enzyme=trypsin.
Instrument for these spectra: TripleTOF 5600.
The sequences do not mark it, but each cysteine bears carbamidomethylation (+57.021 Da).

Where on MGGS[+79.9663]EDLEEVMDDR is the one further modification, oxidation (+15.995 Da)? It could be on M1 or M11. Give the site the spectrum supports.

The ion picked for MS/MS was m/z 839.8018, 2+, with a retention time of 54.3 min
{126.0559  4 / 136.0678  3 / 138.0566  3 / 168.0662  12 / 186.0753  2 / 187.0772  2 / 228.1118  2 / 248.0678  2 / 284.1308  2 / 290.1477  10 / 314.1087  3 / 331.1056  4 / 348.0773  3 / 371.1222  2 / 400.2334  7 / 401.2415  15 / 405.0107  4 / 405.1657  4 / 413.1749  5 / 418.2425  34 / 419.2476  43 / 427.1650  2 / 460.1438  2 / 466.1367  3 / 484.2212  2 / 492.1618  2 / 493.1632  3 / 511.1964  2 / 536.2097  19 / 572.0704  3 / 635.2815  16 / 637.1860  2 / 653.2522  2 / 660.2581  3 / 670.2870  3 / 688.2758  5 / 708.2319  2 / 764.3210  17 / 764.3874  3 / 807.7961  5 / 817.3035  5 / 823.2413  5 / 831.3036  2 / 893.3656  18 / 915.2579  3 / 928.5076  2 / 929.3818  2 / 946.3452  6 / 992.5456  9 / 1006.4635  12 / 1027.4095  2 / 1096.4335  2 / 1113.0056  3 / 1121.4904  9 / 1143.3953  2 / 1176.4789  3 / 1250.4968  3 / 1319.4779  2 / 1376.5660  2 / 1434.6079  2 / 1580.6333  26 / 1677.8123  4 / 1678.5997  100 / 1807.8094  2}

The modification is placed on M1, which gives M[+15.9949]GGS[+79.9663]EDLEEVMDDR. Localization to M1 is in line with y4 at 536.2097, y6 at 764.3210 and y7 at 893.3656; localization to M11 is not.

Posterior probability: 99%
Peak identities:
290.15 y2
331.11 b4-H3PO4
405.17 y3
460.14 b5-H3PO4
536.21 y4
635.28 y5
764.32 y6
817.30 b8-H3PO4
831.30 p-NH3 2+
893.37 y7
946.35 b9-H3PO4
1006.46 y8
1121.49 y9
1143.40 b10
1250.50 y10
1376.57 y12-H3PO4
1678.60 p